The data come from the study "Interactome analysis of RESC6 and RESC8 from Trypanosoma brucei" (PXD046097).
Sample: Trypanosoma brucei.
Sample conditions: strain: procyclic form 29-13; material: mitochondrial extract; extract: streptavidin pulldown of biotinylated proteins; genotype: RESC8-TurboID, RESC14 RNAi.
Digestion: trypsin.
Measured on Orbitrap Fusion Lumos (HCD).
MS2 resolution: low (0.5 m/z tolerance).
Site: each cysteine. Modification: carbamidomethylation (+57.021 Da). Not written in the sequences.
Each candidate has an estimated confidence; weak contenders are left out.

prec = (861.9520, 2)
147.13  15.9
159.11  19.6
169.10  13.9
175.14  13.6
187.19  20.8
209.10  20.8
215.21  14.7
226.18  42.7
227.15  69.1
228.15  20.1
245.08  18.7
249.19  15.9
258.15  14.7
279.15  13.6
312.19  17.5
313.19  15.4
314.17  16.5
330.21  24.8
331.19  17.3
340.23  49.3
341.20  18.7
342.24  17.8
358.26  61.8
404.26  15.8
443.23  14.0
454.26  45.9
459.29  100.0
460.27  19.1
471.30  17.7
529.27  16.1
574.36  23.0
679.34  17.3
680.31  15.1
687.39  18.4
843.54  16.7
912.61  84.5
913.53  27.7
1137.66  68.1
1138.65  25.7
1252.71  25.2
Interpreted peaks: 147.13 = y1 +K, 459.29 = y4 +PSQ, 574.36 = y5 +D, 687.39 = y6 +I, 912.61 = y8 +PQ, 1137.66 = y10 +PQ, 1252.71 = y11 +D, 245.08 = b2 +[Acetyl]-TT, 358.26 = b3 +L, 471.30 = b4 +L, 258.15 = y2-NH3, 227.15 = b2-H2O, 340.23 = b3-H2O, 330.21 = a3, 460.27 = y4 isotope, 913.53 = y8 isotope, 1138.65 = y10 isotope
Putative peptide: [Acetyl]-TTLLDPQPQIDPSQK
How sure: 0.99
Modifications: acetylation on the N-terminus; Molecular formula: C75H123N19O27; Mass error: +3.4 ppm; Share of listed intensity explained: 60%; Backbone bonds with an ion: 9 of 14; Protein match: Mitochondrial import inner membrane translocase subunit TIM22 (Tb11.01.4870, Q382K7); Protein positions: 2-16; Taxon: Trypanosoma brucei; Residues whose order the peaks leave open: T1-T2, P6-Q7, P8-Q9, P12-Q14